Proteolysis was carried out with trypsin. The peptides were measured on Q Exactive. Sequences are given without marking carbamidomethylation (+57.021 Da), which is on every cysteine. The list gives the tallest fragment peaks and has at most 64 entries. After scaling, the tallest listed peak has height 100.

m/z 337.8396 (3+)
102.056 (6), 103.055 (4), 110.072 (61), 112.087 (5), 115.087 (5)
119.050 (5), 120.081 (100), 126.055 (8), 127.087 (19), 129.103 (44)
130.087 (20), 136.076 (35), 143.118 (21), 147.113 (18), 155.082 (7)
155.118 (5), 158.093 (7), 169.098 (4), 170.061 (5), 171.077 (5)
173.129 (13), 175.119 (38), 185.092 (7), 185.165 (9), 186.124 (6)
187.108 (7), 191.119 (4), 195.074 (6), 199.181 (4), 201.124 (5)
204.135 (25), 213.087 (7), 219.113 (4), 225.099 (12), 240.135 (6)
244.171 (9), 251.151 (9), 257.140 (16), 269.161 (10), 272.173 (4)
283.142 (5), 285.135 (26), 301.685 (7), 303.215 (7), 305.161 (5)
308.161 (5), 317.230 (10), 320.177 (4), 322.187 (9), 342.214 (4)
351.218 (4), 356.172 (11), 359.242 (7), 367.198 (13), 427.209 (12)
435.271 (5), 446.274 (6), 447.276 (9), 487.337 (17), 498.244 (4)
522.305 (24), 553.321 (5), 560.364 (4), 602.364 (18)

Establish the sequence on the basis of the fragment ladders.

The precursor, m/z 337.8396 with charge state 3+, has neutral mass 1010.497 Da.

Series: y; read from: C-terminus; start: water plus a proton (19.018):
y1 147.113: +128.095 = K
y2 204.135: +57.022 = G
y3 367.198: +163.063 = Y
MH+ minus the last y ion: 644.31 = a gap (residues unknown)

b ladder, starting at 1.007 for a proton, read from the N-terminus:
b2 285.135: +284.128 = a mass that would fit F + H
b3 356.172: +71.037 = A
b4 427.209: +71.037 = A
b5 498.244: +71.035 = A

Given the precursor mass, the b ion at 498.244 and the y ion at 367.198 break bonds that are 147.07 apart: F

Reading, N- to C-terminus: [gap 284.128]AAAFYGK (unresolved stretches are given as masses).

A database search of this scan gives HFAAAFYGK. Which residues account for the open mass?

284.128: HF, 284.127 by calculation
Whole peptide: calculated 1010.497 Da, measured 1010.497.

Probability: 99%
Assignments: immonium F (120.081); immonium H (110.072); y1-H2O+ (129.103); immonium Y (136.076); b2+ (285.135); y2+ (204.135); y1-NH3+ (130.087); y1+ (147.113); a2+ (257.140); y3+ (367.198); b4+ (427.209); b3+ (356.172); y2-NH3+ (187.108); y2-H2O+ (186.124); int FA-CO (191.119); int FA (219.113); b5+ (498.244)